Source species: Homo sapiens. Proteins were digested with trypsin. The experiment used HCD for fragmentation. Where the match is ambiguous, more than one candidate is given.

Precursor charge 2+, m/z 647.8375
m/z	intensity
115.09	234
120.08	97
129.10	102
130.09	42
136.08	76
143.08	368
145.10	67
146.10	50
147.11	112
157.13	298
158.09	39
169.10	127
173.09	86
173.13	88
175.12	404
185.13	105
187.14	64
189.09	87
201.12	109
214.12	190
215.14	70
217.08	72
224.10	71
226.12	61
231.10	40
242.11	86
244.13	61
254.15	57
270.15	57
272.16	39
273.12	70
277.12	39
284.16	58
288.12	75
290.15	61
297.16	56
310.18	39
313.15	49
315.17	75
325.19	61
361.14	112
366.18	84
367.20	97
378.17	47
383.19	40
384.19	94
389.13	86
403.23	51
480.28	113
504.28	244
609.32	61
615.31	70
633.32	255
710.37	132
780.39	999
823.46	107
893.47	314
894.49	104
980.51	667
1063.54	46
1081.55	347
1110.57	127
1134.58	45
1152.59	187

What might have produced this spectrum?
AAATSIFETIDR
ID confidence: near certain, 99%

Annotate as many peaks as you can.
a(2) (115.09), immonium F (120.08), b(2) (143.08), AT-CO internal (145.10), y(1)-NH3 (158.09), AT internal (173.09), SI-CO internal (173.13), y(1) (175.12), TI-CO internal (187.14), TS internal (189.09), SI internal (201.12), b(3) (214.12), TI internal (215.14), AAT-H2O internal (226.12), ET internal (231.10), AAT internal (244.13), y(2)-NH3 (273.12), FE internal (277.12), y(2) (290.15), b(4)-H2O (297.16), b(4) (315.17), FET internal (378.17), b(5)-H2O (384.19), y(3) (403.23), y(4) (504.28), y(5)-H2O (615.31), y(5) (633.32), y(6) (780.39), y(7) (893.47), y(8) (980.51), y(9)-H2O (1063.54), y(9) (1081.55), y(10)-H2O (1134.58), y(10) (1152.59)

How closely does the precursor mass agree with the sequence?
The m/z should be 647.8355 in theory, so the error is +3.1 ppm.